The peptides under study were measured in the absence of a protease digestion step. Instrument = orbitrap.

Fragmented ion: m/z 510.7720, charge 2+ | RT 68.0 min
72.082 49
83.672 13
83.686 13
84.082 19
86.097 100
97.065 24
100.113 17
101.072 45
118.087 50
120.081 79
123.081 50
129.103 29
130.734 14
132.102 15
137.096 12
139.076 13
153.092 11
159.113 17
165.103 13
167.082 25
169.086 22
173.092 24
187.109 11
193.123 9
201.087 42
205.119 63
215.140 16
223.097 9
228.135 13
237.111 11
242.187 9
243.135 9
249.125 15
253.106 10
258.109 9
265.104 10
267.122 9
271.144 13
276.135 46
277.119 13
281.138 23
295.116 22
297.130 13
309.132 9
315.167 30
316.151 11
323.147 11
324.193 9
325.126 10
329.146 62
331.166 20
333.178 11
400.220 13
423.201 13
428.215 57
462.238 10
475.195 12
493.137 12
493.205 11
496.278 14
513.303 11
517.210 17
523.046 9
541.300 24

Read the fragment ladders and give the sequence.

The precursor at m/z 510.7720 with charge 2+ has a neutral mass of 1019.529 Da.

y ladder from the C-terminus, baseline water + proton = 19.018:
y1 118.087: +99.069 = V
y2 205.119: +87.032 = S
y3 333.178: +128.059 = Q
Subtract the last y ion from the whole peptide (MH+): 687.36 = unidentified residues

Reading the b ions from the N-terminus, with a proton (1.007) as the start:
b2 201.087: +200.080 = possibly A + E, or C + P
b3 329.146: +128.059 = Q
b4 428.215: +99.069 = V
b5 541.300: +113.085 = L/I

Between the cleavages of b 541.300 and y 333.178, by the precursor mass: 147.07 = F

So far the sequence reads [200.080 Da]QVLFQSV, with masses in place of the unread parts. L is written for L/I.

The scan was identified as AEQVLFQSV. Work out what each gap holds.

AE weighs 200.080, for the gap of 200.080.
The peptide's calculated mass is 1019.529 Da.

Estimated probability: 99%
What each peak is: {"immonium V": 72.082, "immonium L/I": 86.097, "immonium Q": 101.072, "y1": 118.087, "immonium F": 120.081, "a2": 173.092, "y2-H2O": 187.109, "b2": 201.087, "y2": 205.119, "int. QV": 228.135, "int. EQ": 258.109, "int. FQ": 276.135, "y3-H2O": 315.167, "y3-NH3": 316.151, "b3": 329.146, "y3": 333.178, "a4": 400.220, "b4": 428.215, "y4-H2O": 462.238, "a5": 513.303, "b5": 541.300}